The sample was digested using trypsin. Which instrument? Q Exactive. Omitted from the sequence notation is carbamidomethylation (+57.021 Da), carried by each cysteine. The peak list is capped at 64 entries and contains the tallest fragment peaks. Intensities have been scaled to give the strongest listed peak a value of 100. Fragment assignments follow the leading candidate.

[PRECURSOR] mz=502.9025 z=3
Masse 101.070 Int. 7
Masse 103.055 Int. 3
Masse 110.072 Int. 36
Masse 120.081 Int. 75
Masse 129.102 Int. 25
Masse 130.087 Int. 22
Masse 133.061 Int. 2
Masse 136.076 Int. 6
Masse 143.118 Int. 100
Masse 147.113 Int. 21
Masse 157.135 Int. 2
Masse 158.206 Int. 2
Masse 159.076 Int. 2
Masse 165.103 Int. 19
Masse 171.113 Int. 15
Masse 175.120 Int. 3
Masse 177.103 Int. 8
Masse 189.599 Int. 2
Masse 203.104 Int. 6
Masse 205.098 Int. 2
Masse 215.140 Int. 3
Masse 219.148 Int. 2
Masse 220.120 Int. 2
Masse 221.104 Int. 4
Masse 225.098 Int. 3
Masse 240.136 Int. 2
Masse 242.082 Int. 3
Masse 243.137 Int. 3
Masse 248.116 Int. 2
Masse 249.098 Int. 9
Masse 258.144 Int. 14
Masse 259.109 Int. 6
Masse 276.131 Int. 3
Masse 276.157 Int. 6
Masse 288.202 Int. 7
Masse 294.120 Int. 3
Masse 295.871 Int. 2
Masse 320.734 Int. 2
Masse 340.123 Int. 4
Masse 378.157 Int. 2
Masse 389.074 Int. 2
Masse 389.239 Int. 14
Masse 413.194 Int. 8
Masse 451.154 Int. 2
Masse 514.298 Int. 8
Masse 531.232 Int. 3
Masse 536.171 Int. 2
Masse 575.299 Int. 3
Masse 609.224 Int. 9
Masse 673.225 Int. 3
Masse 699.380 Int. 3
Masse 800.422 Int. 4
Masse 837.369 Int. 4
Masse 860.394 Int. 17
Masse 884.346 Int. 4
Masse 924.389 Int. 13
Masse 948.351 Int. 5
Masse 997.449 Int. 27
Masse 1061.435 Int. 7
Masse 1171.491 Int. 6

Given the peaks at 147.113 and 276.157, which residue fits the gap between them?
Delta = 129.044; match: glutamate (E) (residue mass 129.043).

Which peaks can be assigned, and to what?
y1 +K 147.11, y2 +E 276.16, y3 +L 389.24, y5 +AD 575.30, y7 +DM[Oxidation] 837.37, y8 +S 924.39, y9^2 +H 531.23, b2 +AV 171.11, y1-18 129.10, y1-17 130.09, y2-18 258.14, y10-18 1171.49, a2 143.12, internal HS 225.10, internal HSD 340.12, internal FQH 413.19, Q immonium 101.07, H immonium 110.07, F immonium 120.08

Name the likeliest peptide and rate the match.
AVFQHSDM[Oxidation]ADLEK, probability 99%

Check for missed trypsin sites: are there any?
None present.